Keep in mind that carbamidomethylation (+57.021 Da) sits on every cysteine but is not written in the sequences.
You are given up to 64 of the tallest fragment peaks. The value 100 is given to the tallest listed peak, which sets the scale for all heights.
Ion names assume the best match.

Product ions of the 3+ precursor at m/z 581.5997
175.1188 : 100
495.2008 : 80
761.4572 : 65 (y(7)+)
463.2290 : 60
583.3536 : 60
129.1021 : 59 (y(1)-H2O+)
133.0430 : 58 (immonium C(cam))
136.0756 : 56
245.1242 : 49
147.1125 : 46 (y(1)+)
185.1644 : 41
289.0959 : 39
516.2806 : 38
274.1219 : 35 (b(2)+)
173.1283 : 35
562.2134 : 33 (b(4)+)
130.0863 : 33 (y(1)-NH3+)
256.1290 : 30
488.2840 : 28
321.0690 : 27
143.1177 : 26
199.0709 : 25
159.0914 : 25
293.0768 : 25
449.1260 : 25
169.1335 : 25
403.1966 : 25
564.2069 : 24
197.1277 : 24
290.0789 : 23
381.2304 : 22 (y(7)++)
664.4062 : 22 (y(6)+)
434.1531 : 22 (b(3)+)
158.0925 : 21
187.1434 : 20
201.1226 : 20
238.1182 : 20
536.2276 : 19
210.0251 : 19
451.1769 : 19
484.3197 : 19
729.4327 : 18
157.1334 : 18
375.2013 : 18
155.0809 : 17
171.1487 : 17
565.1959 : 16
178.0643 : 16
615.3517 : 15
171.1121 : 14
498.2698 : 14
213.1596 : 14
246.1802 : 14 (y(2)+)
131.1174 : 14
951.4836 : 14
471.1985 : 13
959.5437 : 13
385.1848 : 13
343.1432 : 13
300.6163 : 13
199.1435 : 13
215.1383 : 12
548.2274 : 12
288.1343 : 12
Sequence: LCCQMCEPGTFLVK
Confidence: 99%
Other possibilities: n/a
Mass error: +6.5 ppm | Bond coverage: 7 of 13 | Protein match: CD27 antigen (CD27, P26842) | Residues: 38-51 | Species: Homo sapiens | Order taken from the database: L1-C2, M5-E7, G9-L12

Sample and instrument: organism=Homo sapiens. Digestion was done with trypsin. Instrument used: Q Exactive. Fragmentation used: HCD.